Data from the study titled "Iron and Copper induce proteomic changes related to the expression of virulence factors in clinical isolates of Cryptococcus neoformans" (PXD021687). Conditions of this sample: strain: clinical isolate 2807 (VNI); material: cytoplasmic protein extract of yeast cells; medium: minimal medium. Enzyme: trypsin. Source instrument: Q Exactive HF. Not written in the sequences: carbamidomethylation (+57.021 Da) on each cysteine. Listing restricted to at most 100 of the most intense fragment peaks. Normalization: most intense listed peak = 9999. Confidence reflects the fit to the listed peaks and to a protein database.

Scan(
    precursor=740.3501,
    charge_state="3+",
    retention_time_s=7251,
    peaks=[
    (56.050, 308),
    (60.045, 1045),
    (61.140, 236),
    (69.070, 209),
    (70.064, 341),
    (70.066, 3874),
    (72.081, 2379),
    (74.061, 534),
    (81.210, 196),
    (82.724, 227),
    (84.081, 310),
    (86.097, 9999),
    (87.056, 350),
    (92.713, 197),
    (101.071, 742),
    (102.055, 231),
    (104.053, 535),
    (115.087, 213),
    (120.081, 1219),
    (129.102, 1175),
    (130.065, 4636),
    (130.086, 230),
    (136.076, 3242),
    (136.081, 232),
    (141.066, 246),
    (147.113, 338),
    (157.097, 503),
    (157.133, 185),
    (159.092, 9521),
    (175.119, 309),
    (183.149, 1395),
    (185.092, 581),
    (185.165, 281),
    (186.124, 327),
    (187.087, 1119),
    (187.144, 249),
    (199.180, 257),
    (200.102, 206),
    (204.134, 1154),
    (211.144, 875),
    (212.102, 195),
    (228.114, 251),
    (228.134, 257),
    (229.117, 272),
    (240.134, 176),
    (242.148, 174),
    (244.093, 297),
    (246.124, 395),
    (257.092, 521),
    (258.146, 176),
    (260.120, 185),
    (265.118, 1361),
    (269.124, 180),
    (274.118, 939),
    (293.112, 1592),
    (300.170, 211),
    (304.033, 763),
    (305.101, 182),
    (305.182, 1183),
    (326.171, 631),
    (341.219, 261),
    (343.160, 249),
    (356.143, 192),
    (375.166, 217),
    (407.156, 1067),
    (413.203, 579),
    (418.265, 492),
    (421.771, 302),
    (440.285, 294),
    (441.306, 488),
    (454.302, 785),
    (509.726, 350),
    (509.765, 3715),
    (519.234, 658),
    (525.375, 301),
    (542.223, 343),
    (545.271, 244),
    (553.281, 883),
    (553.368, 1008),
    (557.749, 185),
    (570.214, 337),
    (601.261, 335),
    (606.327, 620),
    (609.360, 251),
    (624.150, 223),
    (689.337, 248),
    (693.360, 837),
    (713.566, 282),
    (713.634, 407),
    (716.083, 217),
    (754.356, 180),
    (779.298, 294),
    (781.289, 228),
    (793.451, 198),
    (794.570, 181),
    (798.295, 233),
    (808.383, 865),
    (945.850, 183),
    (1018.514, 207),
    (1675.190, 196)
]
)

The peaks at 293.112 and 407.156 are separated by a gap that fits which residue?
It works out to 114.044, which fits asparagine (N) (residue mass 114.043).

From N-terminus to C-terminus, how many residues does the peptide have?
The peptide has 20 residues.

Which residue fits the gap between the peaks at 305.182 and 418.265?
The residue mass of leucine or isoleucine (L/I) is 113.084, which matches the gap of 113.083.

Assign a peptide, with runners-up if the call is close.
- YENYGSTIWSPLDSGMLTGK	0.99

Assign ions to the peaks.
60.045 = S immonium | 70.066 = P immonium | 74.061 = y1^2 | 84.081 = K-NH3 immonium | 86.097 = L/I immonium | 87.056 = N immonium | 102.055 = E immonium | 104.053 = M immonium | 129.102 = y1-H2O | 130.086 = y1-NH3 | 136.076 = Y immonium | 147.113 = y1 | 157.097 = int SP-CO | 159.092 = W immonium | 183.149 = int PL-CO | 185.092 = int SP | 186.124 = y2-H2O | 204.134 = y2 | 211.144 = int PL | 229.117 = int LD | 244.093 = int EN | 246.124 = int WS-CO | 265.118 = a2 | 274.118 = int WS | 293.112 = b2 | 300.170 = int IW | 305.182 = y3 | 326.171 = int PLD | 407.156 = b3 | 413.203 = int SPLD | 418.265 = y4 | 509.765 = y10^2 | 542.223 = a4 | 553.281 = y11^2 | 570.214 = b4 | 601.261 = int PLDSGM | 606.327 = y6 | 693.360 = y7 | 798.295 = b7-NH3 | 808.383 = y8 | 1018.514 = y10

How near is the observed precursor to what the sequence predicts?
That is an error of +1.5 ppm, since the calculated m/z is 740.3490.

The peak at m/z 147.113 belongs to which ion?
m/z 147.113: y1, the last residue (K), charge 1+.

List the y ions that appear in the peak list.
y1, y2, y3, y4, y6, y7, y8, y10 and y11.